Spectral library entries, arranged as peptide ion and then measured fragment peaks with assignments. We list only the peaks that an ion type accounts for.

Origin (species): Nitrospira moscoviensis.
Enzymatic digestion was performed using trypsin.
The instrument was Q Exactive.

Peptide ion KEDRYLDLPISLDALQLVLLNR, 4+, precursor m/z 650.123
[
m_z:183.150; y:29; assignment:internal LP-CO
m_z:185.165; y:17; assignment:internal LV-CO
m_z:201.124; y:21; assignment:internal IS
m_z:211.145; y:18; assignment:internal LP
m_z:213.160; y:11; assignment:internal LV
m_z:229.117; y:12; assignment:internal LD
m_z:242.151; y:17; assignment:internal LQ
m_z:272.136; y:20; assignment:y2-NH3
m_z:280.166; y:15; assignment:internal PIS-H2O
m_z:289.163; y:20; assignment:y2
m_z:298.177; y:14; assignment:internal PIS
m_z:316.151; y:20; assignment:internal SLD
m_z:385.220; y:11; assignment:y3-NH3
m_z:402.247; y:52; assignment:y3
m_z:515.332; y:94; assignment:y4
m_z:517.272; y:13; assignment:b8^2+
m_z:526.288; y:18; assignment:internal PISLD
m_z:565.799; y:23; assignment:b9^2+
m_z:614.402; y:100; assignment:y5
m_z:622.338; y:19; assignment:b10^2+
m_z:656.851; y:17; assignment:b11-H2O^2+
m_z:665.855; y:21; assignment:b11^2+
m_z:727.484; y:71; assignment:y6
m_z:779.910; y:34; assignment:b13^2+
m_z:815.429; y:29; assignment:b14^2+
m_z:838.517; y:20; assignment:y7-NH3
m_z:855.544; y:44; assignment:y7
m_z:920.448; y:29; assignment:b7
m_z:1033.532; y:35; assignment:b8
]
Assignment confidence: 99%

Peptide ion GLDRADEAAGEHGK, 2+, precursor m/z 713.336
[
m_z:102.055; y:5; assignment:E immonium
m_z:110.071; y:100; assignment:H immonium
m_z:129.102; y:13; assignment:y1-H2O
m_z:143.118; y:11; assignment:a2
m_z:147.112; y:5; assignment:y1
m_z:195.086; y:19; assignment:internal HG
m_z:204.133; y:40; assignment:y2
m_z:267.108; y:6; assignment:internal EH
m_z:323.182; y:6; assignment:y3-H2O
m_z:324.128; y:8; assignment:internal GEH
m_z:341.192; y:42; assignment:y3
m_z:442.243; y:6; assignment:b4
m_z:527.254; y:8; assignment:y5
m_z:598.286; y:7; assignment:y6
m_z:602.767; y:6; assignment:b12-H2O^2+
m_z:611.772; y:23; assignment:b12^2+
m_z:628.301; y:22; assignment:b6
m_z:631.279; y:5; assignment:b13-H2O^2+
m_z:640.283; y:20; assignment:b13^2+
m_z:669.331; y:8; assignment:y7
m_z:704.330; y:30; assignment:parent-H2O^2+
m_z:757.333; y:15; assignment:b7
m_z:798.377; y:7; assignment:y8
m_z:828.380; y:10; assignment:b8
m_z:899.412; y:16; assignment:b9
m_z:956.428; y:14; assignment:b10
m_z:1057.482; y:24; assignment:a11
m_z:1085.479; y:78; assignment:b11
m_z:1222.524; y:9; assignment:b12
]
Assignment confidence: 99%

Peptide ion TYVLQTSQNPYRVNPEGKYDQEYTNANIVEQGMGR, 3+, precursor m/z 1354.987
[
m_z:364.188; y:100; assignment:b3
m_z:412.220; y:16; assignment:internal PEGK
m_z:420.203; y:30; assignment:y4
m_z:477.270; y:21; assignment:b4
m_z:531.240; y:9; assignment:y5-NH3
m_z:548.262; y:42; assignment:y5
m_z:677.305; y:43; assignment:y6
m_z:690.310; y:11; assignment:internal PEGKYD
m_z:776.374; y:45; assignment:y7
m_z:889.455; y:20; assignment:y8
m_z:1003.499; y:32; assignment:y9
m_z:1074.536; y:33; assignment:y10
m_z:1188.578; y:42; assignment:y11
m_z:1200.047; y:10; assignment:y21^2+
m_z:1289.627; y:47; assignment:y12
m_z:1451.712; y:10; assignment:b12
m_z:1452.698; y:58; assignment:y13
m_z:1514.720; y:19; assignment:y26^2+
m_z:1550.793; y:12; assignment:b13
m_z:1563.747; y:11; assignment:y14-H2O
m_z:1581.739; y:23; assignment:y14
m_z:1664.848; y:53; assignment:b14
m_z:1679.281; y:10; assignment:y29^2+
m_z:1692.775; y:23; assignment:y15-NH3
m_z:1709.800; y:46; assignment:y15
m_z:1729.803; y:15; assignment:y30^2+
m_z:1824.828; y:21; assignment:y16
m_z:1850.356; y:11; assignment:y32^2+
m_z:1890.948; y:14; assignment:b16
m_z:1987.901; y:25; assignment:y17
]
Assignment confidence: 99%

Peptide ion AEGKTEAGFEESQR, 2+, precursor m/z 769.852
[
m_z:173.091; y:20; assignment:a2
m_z:175.118; y:21; assignment:y1
m_z:201.086; y:20; assignment:b2
m_z:368.191; y:10; assignment:b4-H2O
m_z:386.202; y:10; assignment:b4
m_z:390.207; y:22; assignment:y3
m_z:469.239; y:9; assignment:b5-H2O
m_z:487.249; y:17; assignment:b5
m_z:519.249; y:21; assignment:y4
m_z:648.289; y:11; assignment:y5
m_z:669.812; y:11; assignment:y12^2+
m_z:687.327; y:15; assignment:b7
m_z:795.357; y:14; assignment:y6
m_z:852.378; y:66; assignment:y7
m_z:923.415; y:65; assignment:y8
m_z:1052.456; y:55; assignment:y9
m_z:1135.493; y:14; assignment:y10-H2O
m_z:1153.505; y:100; assignment:y10
m_z:1338.611; y:9; assignment:y12
]
Assignment confidence: 99%